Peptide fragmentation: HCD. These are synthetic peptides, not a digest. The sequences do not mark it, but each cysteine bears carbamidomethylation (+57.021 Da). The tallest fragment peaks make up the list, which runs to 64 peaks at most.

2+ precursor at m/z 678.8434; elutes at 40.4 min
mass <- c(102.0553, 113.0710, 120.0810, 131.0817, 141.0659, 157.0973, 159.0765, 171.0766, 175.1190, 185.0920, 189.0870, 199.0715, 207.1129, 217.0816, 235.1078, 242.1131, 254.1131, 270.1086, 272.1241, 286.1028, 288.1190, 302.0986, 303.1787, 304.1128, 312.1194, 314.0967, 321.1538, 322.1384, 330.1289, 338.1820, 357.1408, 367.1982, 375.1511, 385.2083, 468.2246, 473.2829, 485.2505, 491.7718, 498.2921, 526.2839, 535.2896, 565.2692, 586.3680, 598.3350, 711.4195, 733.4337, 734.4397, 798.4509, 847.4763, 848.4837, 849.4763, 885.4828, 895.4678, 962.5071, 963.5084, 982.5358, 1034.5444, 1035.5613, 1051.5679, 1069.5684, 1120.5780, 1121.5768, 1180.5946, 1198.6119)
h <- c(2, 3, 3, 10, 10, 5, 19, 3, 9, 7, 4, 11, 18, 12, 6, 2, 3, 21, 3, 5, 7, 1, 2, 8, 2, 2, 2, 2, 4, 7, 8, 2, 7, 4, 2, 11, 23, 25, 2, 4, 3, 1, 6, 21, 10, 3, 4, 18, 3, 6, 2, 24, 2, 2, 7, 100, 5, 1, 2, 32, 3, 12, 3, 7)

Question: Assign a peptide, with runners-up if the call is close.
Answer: {"ASESPSSLIFYR": "99%"}

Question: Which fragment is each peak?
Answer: 982.5358 -> y8+; 1069.5684 -> y9+; 491.7718 -> y8++; 885.4828 -> y7+; 485.2505 -> y3+; 270.1086 -> b3-H2O+; 598.3350 -> y4+; 159.0765 -> b2+; 798.4509 -> y6+; 217.0816 -> internal-SE; 199.0715 -> internal-SE-H2O; 711.4195 -> y5+; 141.0659 -> b2-H2O+; 131.0817 -> a2+; 175.1190 -> y1+; 304.1128 -> internal-SES; 357.1408 -> b4-H2O+; 185.0920 -> internal-SP; 1198.6119 -> y10+; 338.1820 -> y2+; 288.1190 -> b3+; 375.1511 -> b4+; 286.1028 -> internal-SES-H2O; 157.0973 -> internal-SP-CO; 385.2083 -> internal-PSSL; 189.0870 -> internal-SE-CO; 526.2839 -> y9-H2O++; 254.1131 -> internal-SPS-H2O; 535.2896 -> y9++; 1180.5946 -> y10-H2O+; 272.1241 -> internal-SPS; 120.0810 -> immonium F; 498.2921 -> internal-PSSLI; 468.2246 -> y3-NH3+; 321.1538 -> y2-NH3+; 102.0553 -> immonium E

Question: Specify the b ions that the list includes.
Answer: b2, b3 and b4.

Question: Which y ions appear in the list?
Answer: y1, y2, y3, y4, y5, y6, y7, y8, y9 and y10.

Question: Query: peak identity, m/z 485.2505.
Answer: It is y3+ at m/z 485.2505: the last 3 residues (FYR), charge 1+.